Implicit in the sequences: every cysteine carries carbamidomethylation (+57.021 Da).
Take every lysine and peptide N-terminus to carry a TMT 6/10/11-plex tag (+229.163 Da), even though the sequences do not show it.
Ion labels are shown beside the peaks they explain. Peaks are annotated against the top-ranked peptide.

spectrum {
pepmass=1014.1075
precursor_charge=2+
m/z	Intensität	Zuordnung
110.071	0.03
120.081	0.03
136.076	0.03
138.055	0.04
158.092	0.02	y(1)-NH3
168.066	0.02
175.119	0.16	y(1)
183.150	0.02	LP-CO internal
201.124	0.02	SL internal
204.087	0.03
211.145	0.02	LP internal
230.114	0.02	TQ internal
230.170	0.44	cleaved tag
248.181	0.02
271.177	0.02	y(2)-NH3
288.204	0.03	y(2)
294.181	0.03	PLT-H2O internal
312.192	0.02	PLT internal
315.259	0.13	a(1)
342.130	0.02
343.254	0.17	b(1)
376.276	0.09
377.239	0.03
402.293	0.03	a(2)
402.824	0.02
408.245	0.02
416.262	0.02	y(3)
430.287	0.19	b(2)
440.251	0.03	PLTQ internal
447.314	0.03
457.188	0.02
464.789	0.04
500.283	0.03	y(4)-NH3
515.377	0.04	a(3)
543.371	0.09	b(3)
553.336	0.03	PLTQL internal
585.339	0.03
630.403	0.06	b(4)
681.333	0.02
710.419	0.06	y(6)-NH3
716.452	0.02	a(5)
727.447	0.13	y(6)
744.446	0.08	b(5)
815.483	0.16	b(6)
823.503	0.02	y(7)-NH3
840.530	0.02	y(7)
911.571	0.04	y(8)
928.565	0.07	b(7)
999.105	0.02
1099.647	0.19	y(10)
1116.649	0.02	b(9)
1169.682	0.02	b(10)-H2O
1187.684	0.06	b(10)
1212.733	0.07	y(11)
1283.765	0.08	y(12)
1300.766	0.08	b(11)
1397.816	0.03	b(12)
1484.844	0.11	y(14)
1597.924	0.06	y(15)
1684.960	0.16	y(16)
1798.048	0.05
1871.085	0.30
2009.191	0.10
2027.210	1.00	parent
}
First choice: LSLSNAISTALPLTQLR, 99%
PTMs: only the fixed ones
Theoretical neutral mass: 2026.1989 Da
Matched intensity: 80%
Cleavages seen: 14 of 16
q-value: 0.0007
Organism: Homo sapiens

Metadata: This sample is of Homo sapiens origin. Proteolysis was carried out with trypsin. MS/MS acquired on Q Exactive HF-X. These are deconvoluted peaks, so an ion of higher charge, the precursor included, can appear at its 1+ m/z.